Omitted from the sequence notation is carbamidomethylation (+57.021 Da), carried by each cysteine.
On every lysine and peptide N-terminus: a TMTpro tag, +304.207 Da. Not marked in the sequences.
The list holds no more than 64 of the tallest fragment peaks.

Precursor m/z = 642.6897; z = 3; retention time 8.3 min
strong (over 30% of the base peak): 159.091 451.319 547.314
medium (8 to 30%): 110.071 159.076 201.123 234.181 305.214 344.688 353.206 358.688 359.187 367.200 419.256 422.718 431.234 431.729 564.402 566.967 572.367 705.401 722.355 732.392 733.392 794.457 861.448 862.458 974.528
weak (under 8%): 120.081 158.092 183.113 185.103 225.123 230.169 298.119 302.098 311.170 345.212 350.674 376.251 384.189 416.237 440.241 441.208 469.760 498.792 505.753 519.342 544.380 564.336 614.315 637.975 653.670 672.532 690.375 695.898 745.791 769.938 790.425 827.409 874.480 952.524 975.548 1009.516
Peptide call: NQWQLSADDLK
Chance of being right: 0.99
Elemental formula: C73[13C]14H138N18[15N]4O26
Backbone bonds with an ion: 8 of 10
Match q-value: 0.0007
Protein match: 2',3'-cyclic-nucleotide 3'-phosphodiesterase (CNP, P09543)
Residues: 165-175
Organism: Homo sapiens
Peak annotations: 547.314 is b2; 159.091 is imm(W); 451.319 is y1; 733.392 is b3; 794.457 is y4; 862.458 is b4 isotope; 861.448 is b4; 564.402 is y2; 419.256 is b1; 159.076 is SA internal; 201.123 is LS internal; 974.528 is b5; 305.214 is tag ion; 705.401 is a3; 952.524 is y6; 302.098 is ADD internal; 183.113 is LS-H2O internal; 690.375 is y9++

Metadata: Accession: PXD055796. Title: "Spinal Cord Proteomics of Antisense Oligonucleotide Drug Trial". The specimen is from Homo sapiens. Experimental condition: run type: fraction series; material: spinal cord tissue; extract: high-pH reversed-phase peptide fraction; fraction: 05. Cleavage enzyme: trypsin. Precursors were fragmented using HCD; instrument: Orbitrap Astral.